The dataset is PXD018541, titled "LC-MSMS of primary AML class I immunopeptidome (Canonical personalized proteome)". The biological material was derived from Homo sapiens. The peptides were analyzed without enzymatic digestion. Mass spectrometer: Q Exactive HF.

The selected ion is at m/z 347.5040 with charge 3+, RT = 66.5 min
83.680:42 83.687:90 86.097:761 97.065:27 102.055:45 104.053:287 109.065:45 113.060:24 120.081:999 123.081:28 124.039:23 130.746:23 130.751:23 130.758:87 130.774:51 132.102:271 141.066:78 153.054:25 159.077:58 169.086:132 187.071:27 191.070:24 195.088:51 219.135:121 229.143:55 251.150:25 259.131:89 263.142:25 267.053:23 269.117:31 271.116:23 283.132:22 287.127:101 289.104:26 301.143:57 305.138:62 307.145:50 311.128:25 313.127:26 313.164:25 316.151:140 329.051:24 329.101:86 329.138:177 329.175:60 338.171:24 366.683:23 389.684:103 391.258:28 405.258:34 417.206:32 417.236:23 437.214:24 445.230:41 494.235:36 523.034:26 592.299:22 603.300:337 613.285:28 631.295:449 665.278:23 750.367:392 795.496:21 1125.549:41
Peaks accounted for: {"y1 +L": 132.102, "y2 +M": 263.142, "b2 +GE": 187.071, "b4 +LH": 437.214, "b5 +G": 494.235, "b6 +H": 631.295, "b6(2+)": 316.151, "b7(2+) +F": 389.684, "b6-18": 613.285, "b6-18(2+)": 307.145, "a2": 159.077, "a6": 603.300, "internal-HG": 195.088, "internal-LH": 251.150, "internal-LHGH": 445.230, "Imm-L/I": 86.097, "Imm-E": 102.055, "Imm-M": 104.053, "Imm-F": 120.081}
Potential peptides:
1) GELHGHFML [0.99]
Modifications: none; Molecular formula: C47H69N13O12S; Precursor error: -0.7 ppm; Cleavages seen: 6 of 8; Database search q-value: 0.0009; From protein: Zinc finger protein 428 (ZNF428, Q96B54); Neutral mass: 1039.490 Da